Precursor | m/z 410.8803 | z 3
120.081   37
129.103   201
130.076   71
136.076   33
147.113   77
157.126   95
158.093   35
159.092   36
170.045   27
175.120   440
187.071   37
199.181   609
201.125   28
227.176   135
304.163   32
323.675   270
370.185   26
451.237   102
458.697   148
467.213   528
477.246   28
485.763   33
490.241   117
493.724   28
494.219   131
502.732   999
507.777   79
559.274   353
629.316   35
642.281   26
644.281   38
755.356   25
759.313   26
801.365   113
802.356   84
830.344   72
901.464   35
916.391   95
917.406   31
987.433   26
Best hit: LLAN(deam)GDRWER (leaning)
Precursor neutral mass: 1229.619 Da
Fragment annotation: {"175.120": "y_1", "304.163": "y_2", "490.241": "y_3", "323.675": "y_4^2", "467.213": "y_7^2", "502.732": "y_8^2", "559.274": "y_9^2", "227.176": "b_2", "158.093": "y_1-NH3", "629.316": "y_4-NH3", "801.365": "y_6-NH3", "916.391": "y_7-NH3", "458.697": "y_7-NH3^2", "987.433": "y_8-NH3", "493.724": "y_8-H2O^2", "494.219": "y_8-NH3^2", "199.181": "a_2", "187.071": "int AN(deam)", "159.092": "Imm-W"}

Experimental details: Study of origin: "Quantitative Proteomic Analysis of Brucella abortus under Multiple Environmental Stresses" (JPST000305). The sample comes from Brucella abortus. Experimental condition: strain: 104-M; material: cells. Proteolytic enzyme: trypsin. Mass spectrometer used: Q Exactive.